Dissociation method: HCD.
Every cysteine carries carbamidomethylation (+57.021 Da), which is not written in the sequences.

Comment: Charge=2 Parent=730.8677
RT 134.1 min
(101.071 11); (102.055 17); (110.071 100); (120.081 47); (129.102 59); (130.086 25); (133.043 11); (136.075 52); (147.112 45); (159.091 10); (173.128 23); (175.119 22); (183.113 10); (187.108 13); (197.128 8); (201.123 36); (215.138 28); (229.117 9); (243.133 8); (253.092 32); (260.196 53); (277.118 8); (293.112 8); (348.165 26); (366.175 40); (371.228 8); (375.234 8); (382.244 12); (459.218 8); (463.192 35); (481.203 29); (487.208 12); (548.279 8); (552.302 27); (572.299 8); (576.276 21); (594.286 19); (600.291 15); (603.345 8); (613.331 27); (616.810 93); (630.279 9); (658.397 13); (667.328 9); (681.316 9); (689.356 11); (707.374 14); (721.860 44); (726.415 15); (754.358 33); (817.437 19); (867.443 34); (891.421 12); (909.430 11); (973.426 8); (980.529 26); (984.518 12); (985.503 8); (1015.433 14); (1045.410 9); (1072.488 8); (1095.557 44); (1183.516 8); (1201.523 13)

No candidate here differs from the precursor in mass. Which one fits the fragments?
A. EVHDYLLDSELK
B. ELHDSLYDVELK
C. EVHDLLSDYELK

Pick C, EVHDLLSDYELK.

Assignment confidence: confident, 99%
Labelled peaks: a1+ = 102.055; imm H = 110.071; y1-H2O+ = 129.102; y1-NH3+ = 130.086; imm Y = 136.075; y1+ = 147.112; a2+ = 201.123; int(EL-CO) = 215.138; b2+ = 229.117; int(EL) = 243.133; int(HD) = 253.092; y2+ = 260.196; int(YE) = 293.112; b3-H2O+ = 348.165; b3+ = 366.175; y3-H2O+ = 371.228; b4-H2O+ = 463.192; b4+ = 481.203; y9++ = 548.279; y4+ = 552.302; b5-H2O+ = 576.276; b5+ = 594.286; y10++ = 616.810; y5+ = 667.328; b6-H2O+ = 689.356; b6+ = 707.374; p-H2O++ = 721.860; y6+ = 754.358; y7+ = 867.443; b8-H2O+ = 891.421; b8+ = 909.430; y8+ = 980.529; b9+ = 1072.488; y9+ = 1095.557; b10-H2O+ = 1183.516; b10+ = 1201.523